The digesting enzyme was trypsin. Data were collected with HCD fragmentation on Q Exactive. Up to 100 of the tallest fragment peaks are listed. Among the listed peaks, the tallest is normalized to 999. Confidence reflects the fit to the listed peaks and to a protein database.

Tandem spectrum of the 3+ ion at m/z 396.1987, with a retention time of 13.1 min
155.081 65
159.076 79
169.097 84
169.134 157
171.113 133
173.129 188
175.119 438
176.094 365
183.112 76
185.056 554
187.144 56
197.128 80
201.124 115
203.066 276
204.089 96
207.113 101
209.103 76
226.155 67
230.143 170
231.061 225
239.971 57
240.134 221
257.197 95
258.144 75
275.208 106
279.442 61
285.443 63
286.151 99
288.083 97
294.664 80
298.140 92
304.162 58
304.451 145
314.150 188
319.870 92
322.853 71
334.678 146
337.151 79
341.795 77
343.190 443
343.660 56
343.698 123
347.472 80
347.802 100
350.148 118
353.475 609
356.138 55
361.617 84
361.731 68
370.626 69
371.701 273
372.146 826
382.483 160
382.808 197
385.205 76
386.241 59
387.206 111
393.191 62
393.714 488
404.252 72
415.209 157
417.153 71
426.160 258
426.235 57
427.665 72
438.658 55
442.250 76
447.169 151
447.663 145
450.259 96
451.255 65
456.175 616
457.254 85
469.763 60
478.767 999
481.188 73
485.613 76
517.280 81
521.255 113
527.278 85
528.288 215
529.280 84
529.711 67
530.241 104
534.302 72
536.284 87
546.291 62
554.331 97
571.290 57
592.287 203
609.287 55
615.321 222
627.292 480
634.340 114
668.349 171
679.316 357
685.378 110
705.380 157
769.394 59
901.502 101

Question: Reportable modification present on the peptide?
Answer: No modifications to list.

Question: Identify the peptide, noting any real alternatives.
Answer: DDGLTPEQRR [confident]

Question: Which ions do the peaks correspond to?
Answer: 175.119 -> y1 | 203.066 -> a2 | 230.143 -> y3(2+) | 231.061 -> b2 | 286.151 -> y4-NH3(2+) | 288.083 -> b3 | 294.664 -> y4(2+) | 334.678 -> y5-NH3(2+) | 343.190 -> y5(2+) | 385.205 -> y6-NH3(2+) | 393.714 -> y6(2+) | 442.250 -> y3-NH3 | 450.259 -> y7(2+) | 469.763 -> y8-H2O(2+) | 478.767 -> y8(2+) | 527.278 -> y9-H2O(2+) | 536.284 -> y9(2+) | 571.290 -> y4-NH3 | 668.349 -> y5-NH3 | 685.378 -> y5 | 769.394 -> y6-NH3

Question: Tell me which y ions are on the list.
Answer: y1, y3, y4, y5, y6, y7, y8 and y9.

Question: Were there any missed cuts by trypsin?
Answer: The number of missed sites is 1: after R9.